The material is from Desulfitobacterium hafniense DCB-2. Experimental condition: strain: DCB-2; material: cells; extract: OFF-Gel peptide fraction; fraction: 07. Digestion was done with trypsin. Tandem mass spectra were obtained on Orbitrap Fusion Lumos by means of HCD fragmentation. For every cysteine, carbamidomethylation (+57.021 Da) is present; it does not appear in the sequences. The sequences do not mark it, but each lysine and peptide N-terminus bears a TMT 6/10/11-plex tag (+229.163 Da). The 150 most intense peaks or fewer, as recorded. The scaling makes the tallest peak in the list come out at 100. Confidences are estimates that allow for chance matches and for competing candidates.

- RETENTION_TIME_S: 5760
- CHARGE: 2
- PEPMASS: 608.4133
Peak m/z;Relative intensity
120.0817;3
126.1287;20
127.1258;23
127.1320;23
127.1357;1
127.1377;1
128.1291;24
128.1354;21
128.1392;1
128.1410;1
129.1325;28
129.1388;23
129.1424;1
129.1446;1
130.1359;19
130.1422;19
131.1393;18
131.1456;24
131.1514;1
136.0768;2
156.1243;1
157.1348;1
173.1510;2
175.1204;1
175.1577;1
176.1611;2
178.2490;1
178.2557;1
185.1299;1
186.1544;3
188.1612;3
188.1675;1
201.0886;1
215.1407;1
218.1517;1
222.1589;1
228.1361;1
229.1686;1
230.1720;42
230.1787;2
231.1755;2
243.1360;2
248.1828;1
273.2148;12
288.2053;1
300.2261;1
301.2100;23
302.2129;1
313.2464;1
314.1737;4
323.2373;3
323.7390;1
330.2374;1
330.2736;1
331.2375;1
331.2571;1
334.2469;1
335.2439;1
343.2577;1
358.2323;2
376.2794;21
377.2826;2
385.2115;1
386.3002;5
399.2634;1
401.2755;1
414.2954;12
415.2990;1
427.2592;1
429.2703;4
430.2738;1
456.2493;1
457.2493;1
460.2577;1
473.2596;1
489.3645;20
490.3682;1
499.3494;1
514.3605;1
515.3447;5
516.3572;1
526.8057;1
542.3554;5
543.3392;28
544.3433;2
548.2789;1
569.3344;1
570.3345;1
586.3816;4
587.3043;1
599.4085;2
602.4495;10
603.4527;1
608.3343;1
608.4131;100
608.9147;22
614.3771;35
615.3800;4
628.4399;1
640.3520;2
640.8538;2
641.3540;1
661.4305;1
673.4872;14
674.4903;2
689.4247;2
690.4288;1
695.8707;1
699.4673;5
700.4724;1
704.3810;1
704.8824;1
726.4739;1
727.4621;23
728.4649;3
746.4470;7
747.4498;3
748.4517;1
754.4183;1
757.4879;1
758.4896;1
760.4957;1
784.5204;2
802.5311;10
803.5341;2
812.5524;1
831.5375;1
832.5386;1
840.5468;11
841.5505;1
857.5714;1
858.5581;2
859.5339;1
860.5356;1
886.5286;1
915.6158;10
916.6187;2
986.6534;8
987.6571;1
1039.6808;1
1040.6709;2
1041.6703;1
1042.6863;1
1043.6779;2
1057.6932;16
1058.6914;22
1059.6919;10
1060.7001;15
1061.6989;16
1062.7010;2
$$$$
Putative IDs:
* ALEALLK	tentative
* ALEAILK	doubtful
The sequence fits with Ile and with Leu.
Observed mass: 1214.812 Da
What each peak is (top candidate):
* 608.4131 = precursor++
* 230.1720 = tag ion
* 614.3771 = b4
* 129.1325 = reporter
* 543.3392 = b3
* 128.1291 = reporter
* 131.1456 = reporter
* 301.2100 = b1
* 727.4621 = b5
* 129.1388 = reporter
* 127.1258 = reporter
* 127.1320 = reporter
* 608.9147 = precursor++ isotope
* 128.1354 = reporter
* 376.2794 = y1
* 126.1287 = reporter
* 489.3645 = y2
* 130.1359 = reporter
* 130.1422 = reporter
* 131.1393 = reporter
* 673.4872 = y4
* 273.2148 = a1
* 414.2954 = b2
* 840.5468 = b6
* 802.5311 = y5
* 915.6158 = y6
* 602.4495 = y3
* 699.4673 = a5
* 515.3447 = a3
* 386.3002 = a2
* 586.3816 = a4
* 314.1737 = internal-LEA
* 615.3800 = b4 isotope
* 728.4649 = b5 isotope
* 544.3433 = b3 isotope
* 916.6187 = y6 isotope
* 243.1360 = internal-LE
* 674.4903 = y4 isotope
* 231.1755 = tag ion isotope
* 803.5341 = y5 isotope
* 784.5204 = y5-H2O
* 599.4085 = precursor-H2O++
* 377.2826 = y1 isotope
* 841.5505 = b6 isotope
* 490.3682 = y2 isotope
* 700.4724 = a5 isotope
* 157.1348 = internal-AL-CO
* 812.5524 = a6
* 603.4527 = y3 isotope
* 185.1299 = internal-AL
* 427.2592 = internal-LEAL
* 201.0886 = internal-EA
* 415.2990 = b2 isotope
* 302.2129 = b1 isotope
* 215.1407 = internal-LE-CO
* 129.1446 = reporter
* 128.1392 = reporter
* 127.1377 = reporter
* 128.1410 = reporter
* 129.1424 = reporter
* 127.1357 = reporter
* 131.1514 = reporter